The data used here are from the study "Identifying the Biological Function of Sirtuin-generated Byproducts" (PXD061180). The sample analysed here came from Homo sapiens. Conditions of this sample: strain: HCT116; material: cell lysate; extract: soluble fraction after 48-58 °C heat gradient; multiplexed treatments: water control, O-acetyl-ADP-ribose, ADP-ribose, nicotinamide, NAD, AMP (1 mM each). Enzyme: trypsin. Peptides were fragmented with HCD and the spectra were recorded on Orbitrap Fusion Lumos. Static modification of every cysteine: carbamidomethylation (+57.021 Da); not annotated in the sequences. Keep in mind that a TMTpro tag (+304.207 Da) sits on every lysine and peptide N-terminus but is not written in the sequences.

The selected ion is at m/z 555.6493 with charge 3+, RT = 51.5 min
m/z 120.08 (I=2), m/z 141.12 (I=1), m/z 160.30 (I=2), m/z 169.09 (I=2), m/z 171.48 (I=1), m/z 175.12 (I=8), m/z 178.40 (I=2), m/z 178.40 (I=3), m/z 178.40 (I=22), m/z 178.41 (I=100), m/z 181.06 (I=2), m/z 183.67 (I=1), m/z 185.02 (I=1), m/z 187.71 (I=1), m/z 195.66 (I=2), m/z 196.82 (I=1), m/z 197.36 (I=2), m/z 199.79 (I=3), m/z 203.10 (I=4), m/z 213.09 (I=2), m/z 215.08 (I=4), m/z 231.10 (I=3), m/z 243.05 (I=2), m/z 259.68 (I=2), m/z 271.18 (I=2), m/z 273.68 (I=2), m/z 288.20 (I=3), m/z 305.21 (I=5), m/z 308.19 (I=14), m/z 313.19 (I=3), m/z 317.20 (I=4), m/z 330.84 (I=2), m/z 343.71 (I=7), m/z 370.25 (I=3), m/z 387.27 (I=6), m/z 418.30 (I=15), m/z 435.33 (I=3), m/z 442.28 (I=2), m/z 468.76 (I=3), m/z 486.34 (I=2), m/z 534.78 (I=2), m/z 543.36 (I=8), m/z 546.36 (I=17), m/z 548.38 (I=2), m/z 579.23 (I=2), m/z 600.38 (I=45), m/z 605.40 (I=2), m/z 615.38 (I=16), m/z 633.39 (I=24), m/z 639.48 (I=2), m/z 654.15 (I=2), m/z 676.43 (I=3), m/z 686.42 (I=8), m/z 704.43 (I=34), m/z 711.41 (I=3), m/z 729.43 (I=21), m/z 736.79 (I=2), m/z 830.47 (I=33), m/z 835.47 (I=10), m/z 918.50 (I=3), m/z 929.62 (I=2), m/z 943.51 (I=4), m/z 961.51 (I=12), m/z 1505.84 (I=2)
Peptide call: LQSAMTEGGVVLR
Match probability: 0.99
Modified residues: only the fixed ones; Chemical formula: C65[13C]7H126N18[15N]2O22S; Precursor mass error: +0.5 ppm; Cleavages seen: 12 of 12; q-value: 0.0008; Protein: Large ribosomal subunit protein uL18m (MRPL18, Q9H0U6); Position in protein: 161-173; Taxon: Homo sapiens; Precursor neutral mass: 1663.926 Da; Residues whose order the peaks leave open: none
Peak assignments: y6 600.38 | b4 704.43 | y8 830.47 | b3 633.39 | y7 729.43 | b2 546.36 | b3-H2O 615.38 | b1 418.30 | y9 961.51 | b5 835.47 | y1 175.12 | b4-H2O 686.42 | y5 543.36 | y3 387.27 | cleaved tag 305.21 | y9-H2O 943.51 | TE-CO internal 203.10 | TE internal 231.10 | y2 288.20 | a4 676.43 | y3-NH3 370.25 | GGVV internal 313.19 | b6-H2O 918.50 | y7-H2O 711.41 | y4 486.34 | y2-NH3 271.18 | a3 605.40 | TE-H2O internal 213.09